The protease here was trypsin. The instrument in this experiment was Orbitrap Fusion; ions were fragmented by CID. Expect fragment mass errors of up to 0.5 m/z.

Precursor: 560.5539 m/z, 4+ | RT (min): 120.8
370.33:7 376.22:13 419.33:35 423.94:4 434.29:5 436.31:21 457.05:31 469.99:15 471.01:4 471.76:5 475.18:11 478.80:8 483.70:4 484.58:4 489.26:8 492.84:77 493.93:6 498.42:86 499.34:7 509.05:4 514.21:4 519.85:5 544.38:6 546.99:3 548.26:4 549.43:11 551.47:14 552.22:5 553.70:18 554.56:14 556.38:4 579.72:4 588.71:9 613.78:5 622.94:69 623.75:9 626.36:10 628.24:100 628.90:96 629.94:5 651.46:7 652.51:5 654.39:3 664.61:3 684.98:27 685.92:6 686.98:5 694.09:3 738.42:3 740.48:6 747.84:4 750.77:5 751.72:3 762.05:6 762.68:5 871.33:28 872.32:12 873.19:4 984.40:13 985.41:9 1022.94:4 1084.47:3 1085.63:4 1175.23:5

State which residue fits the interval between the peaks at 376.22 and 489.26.
With a residue mass of 113.08, leucine or isoleucine (L/I) matches the gap of 113.04.

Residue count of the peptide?
Length: 18 residues.

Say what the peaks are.
376.22 -> y1 +K[TMT6plex] | 489.26 -> y2 +I | 626.36 -> y3 +H | 469.99 -> y6 2+ +AQL | 498.42 -> y7 2+ +G | 628.24 -> y9 2+ +ME | 419.33 -> y9 3+ | 684.98 -> y10 2+ +I | 457.05 -> y10 3+ | 871.33 -> b8 | 436.31 -> b8 2+ | 984.40 -> b9 +I | 492.84 -> b9 2+ | 622.94 -> b11 2+ +ME | 549.43 -> b10-H2O 2+ | 872.32 -> b8 isotope | 985.41 -> b9 isotope

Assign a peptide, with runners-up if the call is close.
FHISPTGMIMEGAQLHIK[TMT6plex]
Certainty: 0.99
Close rivals: -

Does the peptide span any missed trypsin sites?
The peptide contains none.